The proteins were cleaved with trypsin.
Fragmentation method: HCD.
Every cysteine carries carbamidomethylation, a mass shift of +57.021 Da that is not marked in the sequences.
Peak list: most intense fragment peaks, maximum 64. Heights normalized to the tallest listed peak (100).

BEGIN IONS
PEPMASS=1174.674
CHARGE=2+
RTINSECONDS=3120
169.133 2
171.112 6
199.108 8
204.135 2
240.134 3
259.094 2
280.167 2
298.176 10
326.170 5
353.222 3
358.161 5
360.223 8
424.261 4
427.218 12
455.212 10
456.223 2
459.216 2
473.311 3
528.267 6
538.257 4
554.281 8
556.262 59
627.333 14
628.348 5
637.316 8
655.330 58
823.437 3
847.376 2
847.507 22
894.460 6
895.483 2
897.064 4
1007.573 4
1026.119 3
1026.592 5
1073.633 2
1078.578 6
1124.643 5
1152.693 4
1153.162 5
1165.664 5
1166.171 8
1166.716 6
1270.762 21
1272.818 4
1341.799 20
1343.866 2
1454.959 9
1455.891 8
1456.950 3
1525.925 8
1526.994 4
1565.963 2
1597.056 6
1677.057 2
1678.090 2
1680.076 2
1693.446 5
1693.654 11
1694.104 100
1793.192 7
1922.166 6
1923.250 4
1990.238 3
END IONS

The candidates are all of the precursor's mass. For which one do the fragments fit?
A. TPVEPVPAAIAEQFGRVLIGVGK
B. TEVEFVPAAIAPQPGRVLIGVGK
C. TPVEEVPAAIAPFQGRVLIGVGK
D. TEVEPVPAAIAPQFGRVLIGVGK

Answer C: TPVEEVPAAIAPFQGRVLIGVGK. b and y ions with a match: 6 for A, 4 for B, 14 for C and 12 for D.

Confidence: 99%
Interpreted peaks:
204.135  y2
360.223  y4
473.311  y5
1270.762  y12
1341.799  y13
1525.925  y15
847.507  y17^2
199.108  b2
298.176  b3
427.218  b4
556.262  b5
655.330  b6
894.460  b9
1078.578  b11
280.167  b3-H2O
538.257  b5-H2O
637.316  b6-H2O
823.437  b16-H2O^2
171.112  a2
528.267  a5
627.333  a6
1165.664  parent-H2O^2
1166.171  parent-NH3^2
240.134  int(PAA)
259.094  int(EE)
326.170  int(PVE)
358.161  int(VEE)
455.212  int(PVEE)
554.281  int(PVEEV)